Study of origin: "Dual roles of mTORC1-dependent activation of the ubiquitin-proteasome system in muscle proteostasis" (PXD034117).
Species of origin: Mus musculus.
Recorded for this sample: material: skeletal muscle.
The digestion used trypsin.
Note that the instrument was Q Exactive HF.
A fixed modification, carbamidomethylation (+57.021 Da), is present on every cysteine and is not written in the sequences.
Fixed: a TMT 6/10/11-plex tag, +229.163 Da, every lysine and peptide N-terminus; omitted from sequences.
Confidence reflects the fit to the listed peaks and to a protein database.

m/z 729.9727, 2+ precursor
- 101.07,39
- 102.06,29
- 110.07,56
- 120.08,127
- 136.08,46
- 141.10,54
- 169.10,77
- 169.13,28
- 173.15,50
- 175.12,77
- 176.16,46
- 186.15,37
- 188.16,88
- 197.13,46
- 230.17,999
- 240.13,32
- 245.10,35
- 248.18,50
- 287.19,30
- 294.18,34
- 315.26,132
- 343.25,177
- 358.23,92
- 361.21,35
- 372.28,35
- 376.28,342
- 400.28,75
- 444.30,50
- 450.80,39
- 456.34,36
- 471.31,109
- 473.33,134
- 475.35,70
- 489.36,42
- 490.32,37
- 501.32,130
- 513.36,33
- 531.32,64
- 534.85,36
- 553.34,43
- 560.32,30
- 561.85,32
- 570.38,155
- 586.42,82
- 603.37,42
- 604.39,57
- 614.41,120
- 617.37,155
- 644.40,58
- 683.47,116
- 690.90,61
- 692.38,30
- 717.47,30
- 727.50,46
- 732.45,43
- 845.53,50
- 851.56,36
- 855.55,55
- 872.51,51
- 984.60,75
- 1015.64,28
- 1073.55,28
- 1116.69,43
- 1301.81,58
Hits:
  LTGILQEVK: 0.99
Mods: only the fixed ones; Molecular formula: C61[13C]8H121N13[15N]2O18; Monoisotopic mass: 1457.9223 Da; Error: +5.8 ppm; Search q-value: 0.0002; Observed mass: 1457.931 Da; Stretches of unproven order: none
Annotated peaks: 101.07 [imm. Q]; 102.06 [imm. E]; 230.17 [cleaved tag]; 315.26 [a1]; 343.25 [b1]; 376.28 [y1]; 444.30 [b2]; 473.33 [a3]; 475.35 [y2]; 501.32 [b3]; 586.42 [a4]; 604.39 [y3]; 614.41 [b4]; 727.50 [b5]; 732.45 [y4]; 845.53 [y5]; 855.55 [b6]; 984.60 [b7]; 1015.64 [y7]; 1116.69 [y8]